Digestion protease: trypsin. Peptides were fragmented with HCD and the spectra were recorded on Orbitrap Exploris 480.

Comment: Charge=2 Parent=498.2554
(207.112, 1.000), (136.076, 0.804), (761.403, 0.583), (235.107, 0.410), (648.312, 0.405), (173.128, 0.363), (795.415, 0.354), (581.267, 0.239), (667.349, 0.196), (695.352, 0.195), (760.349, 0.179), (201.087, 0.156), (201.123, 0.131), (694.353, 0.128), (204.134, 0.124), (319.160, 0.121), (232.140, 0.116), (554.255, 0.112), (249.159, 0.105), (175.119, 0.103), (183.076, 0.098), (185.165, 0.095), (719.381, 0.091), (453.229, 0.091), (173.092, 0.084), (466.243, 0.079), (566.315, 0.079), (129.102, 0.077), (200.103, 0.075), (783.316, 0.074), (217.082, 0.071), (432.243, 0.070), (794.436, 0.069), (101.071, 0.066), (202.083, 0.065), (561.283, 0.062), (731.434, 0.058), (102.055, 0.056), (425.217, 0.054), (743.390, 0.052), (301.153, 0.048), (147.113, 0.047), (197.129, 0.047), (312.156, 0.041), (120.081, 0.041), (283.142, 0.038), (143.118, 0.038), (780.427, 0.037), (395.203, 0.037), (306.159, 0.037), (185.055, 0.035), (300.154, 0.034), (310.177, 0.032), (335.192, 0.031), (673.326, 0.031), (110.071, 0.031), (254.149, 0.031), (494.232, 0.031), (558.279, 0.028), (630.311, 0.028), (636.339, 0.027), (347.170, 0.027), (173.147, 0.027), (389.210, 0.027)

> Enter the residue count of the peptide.
It has 9 residues.

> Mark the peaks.
147.113 [y1], 204.134 [y2], 319.160 [y3], 432.243 [y4], 561.283 [y5], 648.312 [y6], 761.403 [y7], 235.107 [b2], 129.102 [y1-H2O], 301.153 [y3-H2O], 630.311 [y6-H2O], 743.390 [y7-H2O], 207.112 [a2], 173.128 [int LS-CO], 201.123 [int LS], 217.082 [int SE], 102.055 [Imm-E], 136.076 [Imm-Y]

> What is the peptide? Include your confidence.
AYLSEIDGK
Assignment confidence: 99%
Probable second peptide in the scan: EAVLDAYGR, 2+, precursor 497.25. Ions: 175.119 [y1], 201.087 [b2], 232.140 [y2], 300.154 [b3], 395.203 [y3], 466.243 [y4], 581.267 [y5], 694.353 [y6]